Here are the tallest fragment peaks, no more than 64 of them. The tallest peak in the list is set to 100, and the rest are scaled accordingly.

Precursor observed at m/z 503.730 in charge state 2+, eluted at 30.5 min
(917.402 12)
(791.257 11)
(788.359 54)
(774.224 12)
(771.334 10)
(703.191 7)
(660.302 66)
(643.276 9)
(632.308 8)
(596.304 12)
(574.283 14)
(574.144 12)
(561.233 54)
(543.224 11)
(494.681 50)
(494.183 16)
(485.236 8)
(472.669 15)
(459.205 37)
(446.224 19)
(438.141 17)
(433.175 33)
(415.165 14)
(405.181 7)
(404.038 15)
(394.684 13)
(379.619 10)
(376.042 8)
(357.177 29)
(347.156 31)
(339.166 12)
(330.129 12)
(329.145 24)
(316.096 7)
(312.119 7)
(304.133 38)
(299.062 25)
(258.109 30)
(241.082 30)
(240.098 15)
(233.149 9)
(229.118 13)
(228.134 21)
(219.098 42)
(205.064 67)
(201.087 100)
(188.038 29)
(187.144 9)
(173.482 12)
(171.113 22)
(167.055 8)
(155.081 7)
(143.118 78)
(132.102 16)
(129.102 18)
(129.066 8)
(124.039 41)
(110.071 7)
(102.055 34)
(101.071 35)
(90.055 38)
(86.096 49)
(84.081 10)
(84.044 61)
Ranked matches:
1. GM[Oxidation]VEQVQEA	0.99
PTMs: oxidation on M2
Elemental formula: C40H67N11O17S
Calculated mass: 1005.4437 Da
Matched intensity: 60%
Backbone bonds with an ion: 7 of 8
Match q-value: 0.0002
Taxon: Homo sapiens
Measured neutral mass: 1005.445 Da
Peak assignments:
(917.402 12) [b8]
(791.257 11) [none]
(788.359 54) [b7]
(774.224 12) [none]
(771.334 10) [b7-NH3]
(703.191 7) [none]
(660.302 66) [b6]
(643.276 9) [b6-NH3]
(632.308 8) [a6]
(596.304 12) [b6-CH4SO]
(574.283 14) [y5]
(574.144 12) [none]
(561.233 54) [b5]
(543.224 11) [b5-H2O]
(494.681 50) [none]
(494.183 16) [none]
(485.236 8) [int(EQVQ)]
(472.669 15) [none]
(459.205 37) [none]
(446.224 19) [y4]
(438.141 17) [none]
(433.175 33) [b4]
(415.165 14) [b4-H2O]
(405.181 7) [a4]
(404.038 15) [none]
(394.684 13) [none]
(379.619 10) [none]
(376.042 8) [none]
(357.177 29) [int(VEQ)]
(347.156 31) [y3]
(339.166 12) [int(VEQ-H2O)]
(330.129 12) [y3-NH3]
(329.145 24) [y3-H2O]
(316.096 7) [none]
(312.119 7) [none]
(304.133 38) [b3]
(299.062 25) [none]
(258.109 30) [int(EQ)]
(241.082 30) [none]
(240.098 15) [int(EQ-H2O)]
(233.149 9) [none]
(229.118 13) [int(VE)]
(228.134 21) [int(QV)]
(219.098 42) [y2]
(205.064 67) [b2]
(201.087 100) [y2-H2O]
(188.038 29) [none]
(187.144 9) [none]
(173.482 12) [none]
(171.113 22) [none]
(167.055 8) [none]
(155.081 7) [none]
(143.118 78) [none]
(132.102 16) [none]
(129.102 18) [none]
(129.066 8) [none]
(124.039 41) [none]
(110.071 7) [none]
(102.055 34) [imm E]
(101.071 35) [imm Q]
(90.055 38) [y1]
(86.096 49) [none]
(84.081 10) [none]
(84.044 61) [imm E-H2O]

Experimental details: Origin (species): Homo sapiens. There was no protease digestion in this experiment. The measurements used Orbitrap Fusion as the mass spectrometer and HCD for fragmentation.